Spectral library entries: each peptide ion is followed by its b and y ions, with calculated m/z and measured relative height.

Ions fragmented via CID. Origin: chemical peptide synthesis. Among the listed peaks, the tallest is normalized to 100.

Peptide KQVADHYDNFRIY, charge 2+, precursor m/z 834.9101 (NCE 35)
mass:257.161; RelativeIntensity:1; id:b2
mass:356.229; RelativeIntensity:6; id:b3
mass:414.206; RelativeIntensity:2; id:y6^2
mass:427.266; RelativeIntensity:6; id:b4
mass:451.266; RelativeIntensity:6; id:y3
mass:479.225; RelativeIntensity:2; id:b8^2
mass:536.246; RelativeIntensity:2; id:b9^2
mass:542.293; RelativeIntensity:43; id:b5
mass:564.267; RelativeIntensity:6; id:y8^2
mass:598.335; RelativeIntensity:9; id:y4
mass:609.781; RelativeIntensity:1; id:b10^2
mass:621.781; RelativeIntensity:3; id:y9^2
mass:657.299; RelativeIntensity:8; id:y10^2
mass:679.352; RelativeIntensity:28; id:b6
mass:687.831; RelativeIntensity:46; id:b11^2
mass:706.833; RelativeIntensity:27; id:y11^2
mass:712.378; RelativeIntensity:73; id:y5
mass:744.373; RelativeIntensity:49; id:b12^2
mass:770.863; RelativeIntensity:39; id:y12^2
mass:827.405; RelativeIntensity:45; id:y6
mass:842.416; RelativeIntensity:4; id:b7
mass:957.442; RelativeIntensity:44; id:b8
mass:990.468; RelativeIntensity:30; id:y7
mass:1071.485; RelativeIntensity:5; id:b9
mass:1127.527; RelativeIntensity:100; id:y8
mass:1218.554; RelativeIntensity:4; id:b10
mass:1242.554; RelativeIntensity:20; id:y9
mass:1313.591; RelativeIntensity:25; id:y10
mass:1412.659; RelativeIntensity:16; id:y11
mass:1540.718; RelativeIntensity:1; id:y12

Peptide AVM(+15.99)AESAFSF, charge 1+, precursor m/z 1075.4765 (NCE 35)
mass:318.148; RelativeIntensity:1; id:b3
mass:389.185; RelativeIntensity:1; id:b4
mass:518.228; RelativeIntensity:14; id:b5
mass:605.260; RelativeIntensity:18; id:b6
mass:676.297; RelativeIntensity:45; id:b7
mass:687.298; RelativeIntensity:3; id:y6
mass:758.336; RelativeIntensity:3; id:y7
mass:823.365; RelativeIntensity:100; id:b8
mass:905.371; RelativeIntensity:4; id:y8
mass:910.398; RelativeIntensity:76; id:b9

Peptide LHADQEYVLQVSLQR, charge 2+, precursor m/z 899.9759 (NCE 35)
mass:251.150; RelativeIntensity:2; id:b2
mass:303.178; RelativeIntensity:2; id:y2
mass:322.187; RelativeIntensity:7; id:b3
mass:416.262; RelativeIntensity:7; id:y3
mass:437.214; RelativeIntensity:7; id:b4
mass:471.790; RelativeIntensity:1; id:y8^2
mass:503.294; RelativeIntensity:49; id:y4
mass:535.269; RelativeIntensity:1; id:b9^2
mass:553.322; RelativeIntensity:2; id:y9^2
mass:565.273; RelativeIntensity:6; id:b5
mass:599.299; RelativeIntensity:2; id:b10^2
mass:602.362; RelativeIntensity:28; id:y5
mass:681.872; RelativeIntensity:2; id:y11^2
mass:692.349; RelativeIntensity:1; id:b12^2
mass:694.315; RelativeIntensity:30; id:b6
mass:730.421; RelativeIntensity:48; id:y6
mass:739.386; RelativeIntensity:2; id:y12^2
mass:748.891; RelativeIntensity:2; id:b13^2
mass:774.904; RelativeIntensity:2; id:y13^2
mass:812.920; RelativeIntensity:3; id:b14^2
mass:843.505; RelativeIntensity:100; id:y7
mass:857.379; RelativeIntensity:25; id:b7
mass:942.573; RelativeIntensity:32; id:y8
mass:956.447; RelativeIntensity:53; id:b8
mass:1069.531; RelativeIntensity:40; id:b9
mass:1105.636; RelativeIntensity:52; id:y9
mass:1197.590; RelativeIntensity:30; id:b10
mass:1234.679; RelativeIntensity:26; id:y10
mass:1296.658; RelativeIntensity:55; id:b11
mass:1362.738; RelativeIntensity:20; id:y11
mass:1383.690; RelativeIntensity:9; id:b12
mass:1477.765; RelativeIntensity:27; id:y12
mass:1496.774; RelativeIntensity:5; id:b13
mass:1548.802; RelativeIntensity:69; id:y13
mass:1624.833; RelativeIntensity:7; id:b14